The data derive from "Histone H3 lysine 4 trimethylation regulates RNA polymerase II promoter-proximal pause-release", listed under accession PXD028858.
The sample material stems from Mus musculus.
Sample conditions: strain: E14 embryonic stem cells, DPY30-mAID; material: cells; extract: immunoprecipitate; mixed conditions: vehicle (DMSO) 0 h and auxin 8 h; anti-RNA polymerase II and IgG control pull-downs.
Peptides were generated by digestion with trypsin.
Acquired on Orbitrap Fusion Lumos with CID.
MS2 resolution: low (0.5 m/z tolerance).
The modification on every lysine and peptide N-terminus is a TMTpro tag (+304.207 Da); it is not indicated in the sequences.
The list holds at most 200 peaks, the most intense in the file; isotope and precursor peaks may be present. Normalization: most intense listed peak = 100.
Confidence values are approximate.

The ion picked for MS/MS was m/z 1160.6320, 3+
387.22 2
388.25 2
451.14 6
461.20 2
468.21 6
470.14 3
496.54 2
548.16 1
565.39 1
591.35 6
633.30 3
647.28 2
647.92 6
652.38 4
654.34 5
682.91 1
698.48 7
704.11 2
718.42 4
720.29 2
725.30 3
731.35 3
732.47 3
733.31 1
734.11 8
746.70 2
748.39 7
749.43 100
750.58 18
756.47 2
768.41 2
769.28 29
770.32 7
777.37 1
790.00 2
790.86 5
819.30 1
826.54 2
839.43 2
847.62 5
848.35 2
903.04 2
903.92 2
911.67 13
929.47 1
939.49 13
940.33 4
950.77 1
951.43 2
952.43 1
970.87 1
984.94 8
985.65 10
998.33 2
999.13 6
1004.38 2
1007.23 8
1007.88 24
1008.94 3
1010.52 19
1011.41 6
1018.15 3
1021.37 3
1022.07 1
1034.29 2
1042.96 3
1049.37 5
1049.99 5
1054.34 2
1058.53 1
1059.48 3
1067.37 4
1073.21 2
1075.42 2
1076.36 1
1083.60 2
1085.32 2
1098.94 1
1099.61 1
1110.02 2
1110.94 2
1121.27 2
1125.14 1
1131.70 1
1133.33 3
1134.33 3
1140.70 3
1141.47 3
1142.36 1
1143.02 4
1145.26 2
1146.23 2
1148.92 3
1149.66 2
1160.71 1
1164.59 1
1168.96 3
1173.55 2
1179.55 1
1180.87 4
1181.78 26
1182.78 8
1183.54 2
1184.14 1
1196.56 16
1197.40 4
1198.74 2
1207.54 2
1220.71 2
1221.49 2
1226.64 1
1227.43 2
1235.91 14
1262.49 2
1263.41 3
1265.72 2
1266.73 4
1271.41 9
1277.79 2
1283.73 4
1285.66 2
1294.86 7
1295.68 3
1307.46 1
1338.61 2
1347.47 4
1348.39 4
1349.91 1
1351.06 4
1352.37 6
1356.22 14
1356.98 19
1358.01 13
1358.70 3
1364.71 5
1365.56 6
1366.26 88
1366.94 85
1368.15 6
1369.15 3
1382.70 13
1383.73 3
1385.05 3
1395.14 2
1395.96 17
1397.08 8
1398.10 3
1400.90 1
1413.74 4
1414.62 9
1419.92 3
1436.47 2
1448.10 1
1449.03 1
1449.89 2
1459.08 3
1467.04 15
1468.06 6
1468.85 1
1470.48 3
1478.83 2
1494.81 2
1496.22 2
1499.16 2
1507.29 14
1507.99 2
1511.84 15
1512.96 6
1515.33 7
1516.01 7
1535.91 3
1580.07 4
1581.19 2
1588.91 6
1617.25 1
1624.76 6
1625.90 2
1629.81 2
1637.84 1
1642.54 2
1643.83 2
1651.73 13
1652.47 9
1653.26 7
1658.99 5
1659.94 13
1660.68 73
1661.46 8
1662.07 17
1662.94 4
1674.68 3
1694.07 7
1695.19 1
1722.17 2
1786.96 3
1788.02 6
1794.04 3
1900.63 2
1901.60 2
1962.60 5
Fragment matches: 652.38 y3 +SNK, 749.43 y4 +P, 1181.78 y5 +K, 1294.86 y6 +L, 1395.96 y7 +T, 1467.04 y8 +A, 734.11 y8(2+), 1580.07 y9 +L, 1694.07 y10 +N, 911.67 y11(2+) +Q, 984.94 y12(2+) +F, 1235.91 y17(2+), 1271.41 y18(2+) +A, 1356.22 y20(2+) +GL, 1507.29 y23(2+) +GED, 468.21 b1 +Y, 654.34 b3 +GE, 769.28 b4 +D, 939.49 b6 +GL, 1010.52 b7 +A, 1196.56 b9 +GE, 1283.73 b10 +S, 1382.70 b11 +V, 1511.84 b12 +E, 1786.96 b14 +FQ, 1007.88 b16(2+) +NL, 1366.26 b20(2+), 1414.62 b21(2+) +P, 1515.33 b23(2+) +SN, 1277.79 y6-NH3, 1364.71 b11-H2O, 750.58 y4 isotope, 770.32 b4 isotope, 940.33 b6 isotope, 1011.41 b7 isotope, 1182.78 y5 isotope, 1197.40 b9 isotope, 1295.68 y6 isotope, 1383.73 b11 isotope, 1397.08 y7 isotope, 1468.06 y8 isotope, 1512.96 b12 isotope, 1581.19 y9 isotope, 1695.19 y10 isotope
Match: YGEDGLAGESVEFQNLATLKPSNK
Estimated confidence: 99%
Also possible: none
Modifications: only the fixed ones | Elemental formula: C136[13C]21H250N32[15N]6O49 | Error: -0.7 ppm | Bonds covered: 19 of 23 | Source protein: DNA-directed RNA polymerase II subunit RPB1 (Polr2a, P08775) | Position in protein: 891-914 | Species: Mus musculus | Observed mass: 3478.874 Da | Residues whose order the peaks leave open: G2-E3, G5-L6, G8-E9, S22-N23